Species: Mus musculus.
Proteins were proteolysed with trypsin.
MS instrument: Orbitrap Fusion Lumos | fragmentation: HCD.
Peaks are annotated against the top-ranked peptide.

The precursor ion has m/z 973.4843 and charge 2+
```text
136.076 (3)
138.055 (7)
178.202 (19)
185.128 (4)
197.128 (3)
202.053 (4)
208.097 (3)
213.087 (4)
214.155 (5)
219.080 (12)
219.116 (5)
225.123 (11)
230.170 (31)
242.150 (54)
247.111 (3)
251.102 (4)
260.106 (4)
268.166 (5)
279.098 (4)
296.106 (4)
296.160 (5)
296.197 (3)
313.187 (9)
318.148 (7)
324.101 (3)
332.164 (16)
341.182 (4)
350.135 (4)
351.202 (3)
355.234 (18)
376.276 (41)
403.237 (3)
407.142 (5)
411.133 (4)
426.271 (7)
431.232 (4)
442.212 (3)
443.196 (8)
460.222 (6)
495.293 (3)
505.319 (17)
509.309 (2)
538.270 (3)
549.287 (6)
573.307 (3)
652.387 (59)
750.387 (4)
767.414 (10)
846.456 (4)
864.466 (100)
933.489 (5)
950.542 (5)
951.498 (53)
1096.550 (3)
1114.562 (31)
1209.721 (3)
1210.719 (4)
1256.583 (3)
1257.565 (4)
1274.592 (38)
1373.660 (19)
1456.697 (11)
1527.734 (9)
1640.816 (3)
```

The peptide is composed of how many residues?
14 residues in total.

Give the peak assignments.
y1 +K[TMT6plex] 376.276
y2 +E 505.319
y3 +F 652.387
y4 +D 767.414
y5 +P 864.466
y6 +S 951.498
y7 +Y 1114.562
y8 +C[Carbamidomethyl] 1274.592
y9 +V 1373.660
b2 +IQ 242.150
b3 +L 355.234
b4 +A 426.271
b5 +M[Oxidation] 573.307
y4-17 750.387
y5-18 846.456
y6-18 933.489
y7-18 1096.550
y8-18 1256.583
y8-17 1257.565
y10-64 1456.697
y11-64 1527.734
y12-64 1640.816
b2-17 225.123
b5-64 509.309
a2 214.155
int LA 185.128
int PD 213.087
int AM[Oxidation] 219.080
int M[Oxidation]V-28 219.116
int M[Oxidation]V 247.111
int YS 251.102
int VC[Carbamidomethyl] 260.106
int C[Carbamidomethyl]Y-28 296.106
int QLA 313.187
int AM[Oxidation]V 318.148
int C[Carbamidomethyl]Y 324.101
int LAM[Oxidation] 332.164
int M[Oxidation]VC[Carbamidomethyl] 407.142
int C[Carbamidomethyl]YS 411.133
int LAM[Oxidation]V 431.232
int QLAM[Oxidation] 460.222
immonium Y 136.076
intact tag 230.170

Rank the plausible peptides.
IQLAM[Oxidation]VC[Carbamidomethyl]YSPDFEK[TMT6plex] (99%)